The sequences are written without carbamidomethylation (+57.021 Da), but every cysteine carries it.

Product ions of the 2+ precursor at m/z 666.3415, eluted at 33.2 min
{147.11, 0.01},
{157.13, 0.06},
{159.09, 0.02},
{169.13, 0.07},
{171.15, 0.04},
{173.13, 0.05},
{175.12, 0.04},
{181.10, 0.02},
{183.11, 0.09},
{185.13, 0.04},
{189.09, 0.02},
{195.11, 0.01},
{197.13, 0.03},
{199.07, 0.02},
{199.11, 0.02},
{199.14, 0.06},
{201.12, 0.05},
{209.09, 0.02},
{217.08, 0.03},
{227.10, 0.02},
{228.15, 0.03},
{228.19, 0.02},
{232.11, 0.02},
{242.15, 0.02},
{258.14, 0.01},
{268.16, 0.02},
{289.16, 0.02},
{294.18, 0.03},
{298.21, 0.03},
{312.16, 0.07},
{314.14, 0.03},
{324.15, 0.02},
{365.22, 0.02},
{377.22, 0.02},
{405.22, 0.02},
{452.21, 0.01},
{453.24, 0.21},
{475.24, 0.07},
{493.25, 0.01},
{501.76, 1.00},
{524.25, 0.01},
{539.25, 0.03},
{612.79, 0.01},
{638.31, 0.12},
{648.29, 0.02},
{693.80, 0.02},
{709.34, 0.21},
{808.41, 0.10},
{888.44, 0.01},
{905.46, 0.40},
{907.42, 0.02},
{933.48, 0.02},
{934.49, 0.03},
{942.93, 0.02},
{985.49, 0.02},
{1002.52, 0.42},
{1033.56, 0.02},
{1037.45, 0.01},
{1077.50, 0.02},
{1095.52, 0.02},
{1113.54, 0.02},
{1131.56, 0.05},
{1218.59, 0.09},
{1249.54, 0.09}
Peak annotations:
159.09,immonium W
169.13,int(PV-CO)
173.13,a2
175.12,y1
183.11,b2-H2O
189.09,int(SE-CO)
195.11,int(PP)
197.13,int(PV)
199.07,int(SE-H2O)
199.11,int(EP-CO)
201.12,b2
209.09,int(EP-H2O)
217.08,int(SE)
227.10,int(EP)
268.16,int(PVA)
289.16,y2
294.18,int(PPV)
312.16,b3-H2O
314.14,int(SEP)
365.22,int(PPVA)
453.24,y7^2
475.24,y3
493.25,y8-NH3^2
501.76,y8^2
638.31,y4
709.34,y5
808.41,y6
888.44,y7-NH3
905.46,y7
985.49,y8-NH3
1002.52,y8
1131.56,y9
1218.59,y10
Plausible peptides:
* ISEPPVAYWNR, 0.99
Modifications: none; Theoretical neutral mass: 1330.6670 Da; Matched intensity: 81%; Backbone bonds with an ion: 10 of 10; Source protein: Hexosyltransferase (B3GNT2, F6XBJ7); Protein positions: 51-61; Observed mass: 1330.668 Da; Order taken from the database: none
Probably co-isolated: LALQWHPDNFQNEEEK (3+, m/z 666.65): y1 147.11, b2 185.13, b3 298.21, y5 648.29, y8 1037.45, y10 1249.54

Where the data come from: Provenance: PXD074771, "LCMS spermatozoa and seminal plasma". The sample was obtained from Equus caballus. Experimental condition: material: seminal plasma. The protease here was trypsin. MS2 spectra: HCD, acquired on Q Exactive HF.